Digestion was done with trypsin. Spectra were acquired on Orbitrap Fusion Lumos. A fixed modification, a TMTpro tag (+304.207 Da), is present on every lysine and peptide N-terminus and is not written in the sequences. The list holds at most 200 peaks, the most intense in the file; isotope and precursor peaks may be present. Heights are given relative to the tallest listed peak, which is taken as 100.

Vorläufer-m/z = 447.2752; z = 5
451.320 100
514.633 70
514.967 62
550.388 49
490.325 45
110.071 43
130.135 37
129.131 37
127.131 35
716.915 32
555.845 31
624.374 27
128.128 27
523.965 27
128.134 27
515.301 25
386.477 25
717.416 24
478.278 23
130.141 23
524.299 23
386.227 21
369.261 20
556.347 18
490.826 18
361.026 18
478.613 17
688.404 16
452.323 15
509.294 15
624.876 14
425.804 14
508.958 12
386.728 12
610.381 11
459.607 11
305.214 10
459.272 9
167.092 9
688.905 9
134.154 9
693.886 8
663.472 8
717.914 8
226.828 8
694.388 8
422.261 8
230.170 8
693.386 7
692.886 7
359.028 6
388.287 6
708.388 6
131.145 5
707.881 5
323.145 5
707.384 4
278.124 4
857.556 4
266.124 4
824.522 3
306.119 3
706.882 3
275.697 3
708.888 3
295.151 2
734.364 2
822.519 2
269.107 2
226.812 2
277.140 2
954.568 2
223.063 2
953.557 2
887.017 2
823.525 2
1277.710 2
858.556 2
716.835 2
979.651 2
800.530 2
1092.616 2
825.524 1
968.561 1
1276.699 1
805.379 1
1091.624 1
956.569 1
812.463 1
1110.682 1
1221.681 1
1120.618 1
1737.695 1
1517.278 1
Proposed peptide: KLEMHQGHLVK
Assignment confidence: almost certain
Molecular formula: C82[13C]21H173N21[15N]6O24S
Calculated monoisotopic mass: 2231.3394 Da
Intensity explained: 67%
Bond coverage: 10 of 10
Neutral mass: 2231.340 Da
Explained peaks: 110.07 = imm H, 127.13 = tag reporter, 128.13 = tag reporter, 128.13 = tag reporter, 129.13 = tag reporter, 130.14 = tag reporter, 130.14 = tag reporter, 131.15 = tag reporter, 134.15 = tag reporter, 266.12 = internal-HQ, 269.11 = internal-MH, 275.70 = y2^2+, 305.21 = tag ion, 323.15 = internal-HQG, 369.26 = b1^2+, 425.80 = b2^2+, 451.32 = y1, 452.32 = y1 M+1, 459.27 = b6^3+, 459.61 = b6^3+ M+1, 478.28 = b7^3+, 478.61 = b7^3+ M+1, 490.33 = b3^2+, 490.83 = b3^2+ M+1, 523.97 = b8^3+, 524.30 = b8^3+ M+1, 550.39 = y2, 555.85 = b4^2+, 556.35 = b4^2+ M+1, 624.37 = b5^2+, 624.88 = b5^2+ M+1, 663.47 = y3, 688.40 = b6^2+, 688.91 = b6^2+ M+1, 716.92 = b7^2+, 717.42 = b7^2+ M+1, 717.91 = b7^2+ M+2, 800.53 = y4, 857.56 = y5, 858.56 = y5 M+1, 979.65 = b3, 1110.68 = b4